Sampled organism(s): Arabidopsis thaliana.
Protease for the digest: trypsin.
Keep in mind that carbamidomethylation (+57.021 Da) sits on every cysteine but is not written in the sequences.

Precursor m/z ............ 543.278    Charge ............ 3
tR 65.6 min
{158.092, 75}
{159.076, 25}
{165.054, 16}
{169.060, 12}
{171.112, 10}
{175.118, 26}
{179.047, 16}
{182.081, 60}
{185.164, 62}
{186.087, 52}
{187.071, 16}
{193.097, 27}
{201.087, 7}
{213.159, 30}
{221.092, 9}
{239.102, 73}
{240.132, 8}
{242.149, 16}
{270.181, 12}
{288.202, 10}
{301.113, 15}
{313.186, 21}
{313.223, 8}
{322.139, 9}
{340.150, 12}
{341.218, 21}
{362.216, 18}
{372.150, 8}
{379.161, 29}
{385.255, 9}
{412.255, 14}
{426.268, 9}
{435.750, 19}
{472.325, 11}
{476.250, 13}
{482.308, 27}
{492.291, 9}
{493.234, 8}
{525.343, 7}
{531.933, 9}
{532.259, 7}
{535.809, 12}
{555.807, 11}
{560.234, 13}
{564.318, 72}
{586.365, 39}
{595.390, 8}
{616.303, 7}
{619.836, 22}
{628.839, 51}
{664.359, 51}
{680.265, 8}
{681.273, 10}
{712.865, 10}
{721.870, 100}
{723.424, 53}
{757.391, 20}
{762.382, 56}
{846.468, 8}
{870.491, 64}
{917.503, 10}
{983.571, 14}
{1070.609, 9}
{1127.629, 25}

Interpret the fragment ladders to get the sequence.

The precursor at m/z 543.278 with charge 3+ has a neutral mass of 1626.812 Da.

y ladder, starting at 19.018 for water plus a proton, read from the C-terminus:
y1 175.118: +156.100 = R
y2 288.202: +113.084 = L/I
y4 472.325: +184.123 = perhaps A + L/I (order unknown)
y5 586.365: +114.040 = N
y6 723.424: +137.059 = H
y7 870.491: +147.067 = F
y8 983.571: +113.080 = L/I
y9 1070.609: +87.038 = S
y10 1127.629: +57.020 = G
Taking the last y ion from MH+ leaves 500.19 = residues left unassigned

The b ions, taken from the N-terminus, build up from a proton (1.007):
b2 186.087: +185.080 = perhaps A + N, or G + Q (order unknown)
b3 301.113: +115.026 = D
b4 372.150: +71.037 = A

From b 372.150, y 1127.629 and the neutral mass: 129.05 = E

These singly charged ions give only part of the sequence: (185.080 Da)DAEGSLFHN(184.123 Da)LR. L = Leu or Ile.

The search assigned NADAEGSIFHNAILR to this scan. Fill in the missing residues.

- NA: calculated 185.080, observed 185.080
- AI: calculated 184.121, observed 184.123
Its calculated mass is 1626.811 Da, and the precursor gives 1626.812.

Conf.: 99%
Fragment matches:
mz,ion
721.870,y13++
158.092,a2
564.318,y10++
870.491,y7
723.424,y6
186.087,b2
664.359,y12++
628.839,y11++
586.365,y5
175.118,y1
1127.629,y10
159.076,internal AD-CO
619.836,y11-H2O++
757.391,y14++
435.750,y7++
362.216,y6++
187.071,internal AD
301.113,b3
983.571,y8
412.255,internal NAIL
169.060,b2-NH3
535.809,y9++
555.807,y10-NH3++
472.325,y4
288.202,y2
712.865,y13-H2O++
492.291,y8++
1070.609,y9
372.150,b4
201.087,internal AE